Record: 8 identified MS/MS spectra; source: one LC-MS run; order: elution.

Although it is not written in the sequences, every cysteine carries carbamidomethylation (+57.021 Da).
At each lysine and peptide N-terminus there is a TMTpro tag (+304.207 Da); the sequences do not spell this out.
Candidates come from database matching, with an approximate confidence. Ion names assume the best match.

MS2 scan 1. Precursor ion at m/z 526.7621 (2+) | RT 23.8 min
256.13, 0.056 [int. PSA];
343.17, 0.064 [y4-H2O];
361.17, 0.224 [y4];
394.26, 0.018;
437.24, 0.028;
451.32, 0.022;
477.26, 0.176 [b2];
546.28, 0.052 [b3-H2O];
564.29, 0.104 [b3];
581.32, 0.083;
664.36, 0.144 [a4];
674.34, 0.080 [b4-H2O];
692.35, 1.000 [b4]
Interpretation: GDSQPSAS [90%]
Modifications: only the fixed ones
Formula: C36[13C]7H70N10[15N]2O18
Share of listed intensity explained: 93%
Bond coverage: 3 of 7
Protein: OCIA domain-containing protein 2 (OCIAD2, Q56VL3)

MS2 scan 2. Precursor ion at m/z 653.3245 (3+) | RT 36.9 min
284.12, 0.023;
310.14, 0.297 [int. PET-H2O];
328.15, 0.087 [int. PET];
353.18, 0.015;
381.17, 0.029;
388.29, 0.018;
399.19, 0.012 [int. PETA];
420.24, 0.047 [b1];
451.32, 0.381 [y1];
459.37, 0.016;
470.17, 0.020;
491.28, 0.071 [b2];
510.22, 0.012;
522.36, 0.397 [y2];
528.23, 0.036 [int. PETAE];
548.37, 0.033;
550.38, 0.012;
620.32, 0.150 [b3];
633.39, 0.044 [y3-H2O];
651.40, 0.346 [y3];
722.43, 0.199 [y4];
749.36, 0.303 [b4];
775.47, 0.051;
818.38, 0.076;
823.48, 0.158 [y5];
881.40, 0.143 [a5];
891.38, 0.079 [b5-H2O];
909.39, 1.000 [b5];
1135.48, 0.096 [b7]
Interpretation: DAEECPETAEAK [99%]
Modifications: only the fixed ones
Formula: C69[13C]14H134N16[15N]4O31S
Share of listed intensity explained: 93%
Bond coverage: 10 of 11
Protein: Serine/threonine-protein phosphatase 6 regulatory subunit 3 (PPP6R3, Q5H9R7)

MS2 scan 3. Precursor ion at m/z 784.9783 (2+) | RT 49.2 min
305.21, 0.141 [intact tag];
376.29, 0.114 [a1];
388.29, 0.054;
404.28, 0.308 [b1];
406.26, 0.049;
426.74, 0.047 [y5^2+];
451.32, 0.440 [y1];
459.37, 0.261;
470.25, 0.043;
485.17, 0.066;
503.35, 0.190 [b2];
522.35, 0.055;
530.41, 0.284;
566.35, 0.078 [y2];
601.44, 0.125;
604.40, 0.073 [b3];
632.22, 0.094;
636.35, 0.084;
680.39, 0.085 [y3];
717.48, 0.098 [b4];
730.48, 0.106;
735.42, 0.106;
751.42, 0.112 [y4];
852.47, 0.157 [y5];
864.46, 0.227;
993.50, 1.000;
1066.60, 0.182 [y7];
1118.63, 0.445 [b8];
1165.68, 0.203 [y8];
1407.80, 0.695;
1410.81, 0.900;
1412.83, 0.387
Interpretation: VVTLTANDK [99%]
Modifications: only the fixed ones
Formula: C57[13C]14H123N13[15N]4O21
Share of listed intensity explained: 37%
Bond coverage: 8 of 8
Protein: Transmembrane 7 superfamily member 3 (TM7SF3, Q9NS93)

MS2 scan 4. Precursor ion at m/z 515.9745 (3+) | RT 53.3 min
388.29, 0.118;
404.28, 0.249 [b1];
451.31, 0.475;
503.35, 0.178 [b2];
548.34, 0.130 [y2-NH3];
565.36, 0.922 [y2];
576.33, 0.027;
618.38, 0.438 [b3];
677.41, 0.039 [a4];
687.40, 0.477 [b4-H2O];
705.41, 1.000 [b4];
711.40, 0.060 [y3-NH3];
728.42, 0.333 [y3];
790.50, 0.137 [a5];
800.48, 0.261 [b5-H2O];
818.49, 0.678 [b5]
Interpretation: VVDSLYNK [99%]
Modifications: only the fixed ones
Formula: C58[13C]14H118N12[15N]4O20
Share of listed intensity explained: 89%
Bond coverage: 6 of 7
Protein: 26S proteasome non-ATPase regulatory subunit 11 (PSMD11, O00231)

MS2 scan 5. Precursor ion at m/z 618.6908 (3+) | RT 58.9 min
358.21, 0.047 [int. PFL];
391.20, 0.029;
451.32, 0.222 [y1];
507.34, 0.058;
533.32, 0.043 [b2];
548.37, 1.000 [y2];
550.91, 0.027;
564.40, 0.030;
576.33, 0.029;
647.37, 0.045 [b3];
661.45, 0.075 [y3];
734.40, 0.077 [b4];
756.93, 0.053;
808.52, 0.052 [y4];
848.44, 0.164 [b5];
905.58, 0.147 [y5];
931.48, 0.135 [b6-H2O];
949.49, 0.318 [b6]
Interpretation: IDNSNTPFLPK [99%]
Modifications: only the fixed ones
Formula: C72[13C]14H138N16[15N]4O24
Share of listed intensity explained: 91%
Bond coverage: 9 of 10
Protein: Exosome complex component 10 (EXOSC10, Q01780)

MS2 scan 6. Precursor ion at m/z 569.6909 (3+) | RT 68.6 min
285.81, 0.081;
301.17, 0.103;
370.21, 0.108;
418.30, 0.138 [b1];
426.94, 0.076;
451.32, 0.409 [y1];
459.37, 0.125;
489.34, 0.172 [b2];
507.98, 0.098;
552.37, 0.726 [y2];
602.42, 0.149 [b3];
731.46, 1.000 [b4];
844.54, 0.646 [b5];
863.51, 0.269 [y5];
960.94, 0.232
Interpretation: LALELPDVTK [99%]
Modifications: only the fixed ones
Formula: C66[13C]14H137N13[15N]4O22
Share of listed intensity explained: 81%
Bond coverage: 7 of 9
Protein: Regulator of microtubule dynamics protein 3 (RMDN3, Q96TC7)

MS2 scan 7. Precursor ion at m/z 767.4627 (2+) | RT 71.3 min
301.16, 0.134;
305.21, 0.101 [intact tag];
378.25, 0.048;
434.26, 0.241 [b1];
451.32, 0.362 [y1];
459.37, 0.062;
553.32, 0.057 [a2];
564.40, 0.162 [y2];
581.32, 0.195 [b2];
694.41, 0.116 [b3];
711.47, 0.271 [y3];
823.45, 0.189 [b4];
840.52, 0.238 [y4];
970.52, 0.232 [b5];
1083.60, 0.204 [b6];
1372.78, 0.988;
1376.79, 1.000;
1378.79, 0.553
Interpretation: EFIEFLK [99%]
Modifications: only the fixed ones
Formula: C62[13C]14H118N10[15N]4O18
Share of listed intensity explained: 46%
Bond coverage: 6 of 6
Protein: Rab5 GDP/GTP exchange factor (RABGEF1, Q9UJ41)

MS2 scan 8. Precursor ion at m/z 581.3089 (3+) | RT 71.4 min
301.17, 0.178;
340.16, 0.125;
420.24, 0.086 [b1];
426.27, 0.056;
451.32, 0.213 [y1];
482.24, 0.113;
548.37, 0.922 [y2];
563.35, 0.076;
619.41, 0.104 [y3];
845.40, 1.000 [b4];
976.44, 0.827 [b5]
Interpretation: DYFDMFAPK [99%]
Modifications: only the fixed ones
Formula: C70[13C]14H122N12[15N]4O21S
Share of listed intensity explained: 85%
Bond coverage: 6 of 8
Protein: Paxillin (PXN, P49023)

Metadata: Organism: Homo sapiens. Conditions of this sample: run type: fraction series; extract: whole proteome (no phospho-enrichment); tmt channels: vehicle (DMSO) or ALK inhibitor (AL1), monoculture or coculture with fibroblasts, 4 replicates each; fraction: 19. The digesting enzyme was trypsin. The instrument was Q Exactive.